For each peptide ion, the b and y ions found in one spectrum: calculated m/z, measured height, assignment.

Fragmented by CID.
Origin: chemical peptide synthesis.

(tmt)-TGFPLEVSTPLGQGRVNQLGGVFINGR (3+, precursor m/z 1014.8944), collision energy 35
331.22 4 b1
346.18 1 y3
388.24 5 b2
535.31 15 b3
587.82 1 y11^2
606.34 3 y5
632.36 1 b4
637.35 1 y12^2
705.40 6 y6
743.92 4 y14^2
745.44 7 b5
762.43 5 y7
807.94 2 y15^2
819.45 8 y8
836.46 6 y16^2
874.49 16 b6
885.49 5 b15^2
893.00 3 y17^2
932.53 9 y9
935.03 5 b16^2
941.52 18 y18^2
973.56 17 b7
992.05 6 y19^2
1035.56 7 y20^2
1056.08 4 b18^2
1060.59 5 y10
1085.10 41 y21^2
1112.62 8 b19^2
1141.13 7 b20^2
1149.62 5 y22^2
1161.64 8 b9
1169.64 11 b21^2
1174.63 8 y11
1206.16 8 y23^2
1219.17 10 b22^2
1254.69 100 y24^2
1258.69 2 b10
1273.70 4 y12
1292.71 7 b23^2
1328.22 12 y25^2
1349.25 12 b24^2
1356.73 24 y26^2
1371.77 5 b11
1406.27 9 b25^2
1428.79 2 b12
1429.80 2 y13
1434.78 16 b26^2
1556.85 2 b13
1671.90 1 y16

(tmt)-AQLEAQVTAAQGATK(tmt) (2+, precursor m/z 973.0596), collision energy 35
301.21 5 b1
376.28 19 y1
429.27 28 b2
477.32 23 y2
542.35 26 b3
548.36 7 y3
605.38 41 y4
671.39 70 b4
733.44 22 y5
742.43 38 b5
804.48 47 y6
870.49 100 b6
875.51 41 y7
976.56 5 y8
1070.60 32 b8
1075.63 39 y9
1141.64 20 b9
1203.69 22 y10
1212.68 26 b10
1274.73 38 y11
1340.74 21 b11
1397.76 7 b12
1403.77 21 y12
1468.80 10 b13
1516.85 13 y13
1569.84 8 b14
1644.91 7 y14

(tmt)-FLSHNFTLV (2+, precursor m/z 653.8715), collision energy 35
357.71 7 b4^2
414.73 46 b5^2
465.76 2 y8^2
479.29 4 y4
488.27 72 b6^2
490.32 4 b2
538.79 100 b7^2
577.35 11 b3
595.33 83 b8^2
714.41 15 b4
828.46 11 b5
975.52 9 b6

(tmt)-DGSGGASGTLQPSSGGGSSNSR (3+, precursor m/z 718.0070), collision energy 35
262.15 2 y2
332.65 1 y7^2
345.20 1 b1
376.19 7 y3
404.68 2 y9^2
448.20 1 y10^2
463.23 5 y4
489.25 3 b3
496.72 85 y11^2
550.26 7 y5
560.75 9 y12^2
603.29 4 b5
607.28 6 y6
617.29 4 y13^2
664.30 22 y7
674.33 33 b6
696.33 51 y15^2
739.85 2 y16^2
761.36 7 b7
808.35 9 y9
818.38 6 b8
832.39 2 y19^2
875.90 3 y20^2
895.39 4 y10
904.41 1 y21^2
919.43 16 b9
992.44 100 y11
1032.52 11 b10
1120.50 15 y12
1160.57 39 b11
1233.58 1 y13

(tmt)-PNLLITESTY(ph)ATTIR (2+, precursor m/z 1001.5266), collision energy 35
288.20 4 y2
327.22 1 b1
389.25 5 y3
441.27 17 b2
490.30 10 y4
496.73 3 y8^2
554.35 41 b3
561.34 10 y5
611.77 2 y10^2
667.43 76 b4
668.31 18 y11^2
724.86 5 y12^2
780.52 79 b5
781.40 21 y13^2
804.37 10 y6
838.42 10 y14^2
881.57 27 b6
905.41 16 y7
992.44 100 y8
1010.61 26 b7
1097.64 18 b8
1121.49 7 y9
1198.69 7 b9
1222.54 64 y10
1335.62 36 y11
1441.72 8 b10
1448.70 20 y12
1512.75 9 b11
1561.79 8 y13
1613.80 2 b12
1675.83 6 y14
1714.85 3 b13
1827.93 12 b14

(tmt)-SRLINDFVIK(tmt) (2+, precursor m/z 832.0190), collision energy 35
376.28 22 y1
464.77 2 b6^2
473.30 4 b2
489.36 16 y2
538.31 3 b7^2
586.39 2 b3
587.84 5 b8^2
588.43 6 y3
644.38 5 b9^2
673.92 2 y9^2
699.47 2 b4
735.50 92 y4
813.51 12 b5
850.52 3 y5
928.54 100 b6
964.57 3 y6
1075.61 4 b7
1077.65 4 y7
1174.68 12 b8
1190.73 5 y8
1287.76 19 b9

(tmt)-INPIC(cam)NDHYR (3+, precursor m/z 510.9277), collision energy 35
175.12 4 y1
238.12 4 y3^2
338.18 8 y2
343.25 3 b1
352.66 3 y5^2
432.67 14 y6^2
457.30 100 b2
475.24 14 y3
489.22 4 y7^2
537.74 6 y8^2
554.35 5 b3
590.27 8 y4
594.76 2 y9^2
597.30 6 b8^2
667.43 19 b4
678.83 3 b9^2
704.31 18 y5
827.46 2 b5
864.34 58 y6
1056.53 2 b7

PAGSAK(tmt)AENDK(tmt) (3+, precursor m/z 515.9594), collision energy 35
169.10 6 b2
226.12 5 b3
313.15 8 b4
371.23 26 b6^2
376.28 22 y1
384.19 4 b5
403.22 1 y5^2
406.75 15 b7^2
471.27 32 b8^2
491.30 17 y2
528.29 4 b9^2
581.85 30 y6^2
585.80 13 b10^2
605.35 48 y3
617.36 27 y7^2
660.88 18 y8^2
689.39 100 y9^2
724.91 40 y10^2
734.39 17 y4
741.45 1 b6
805.43 15 y5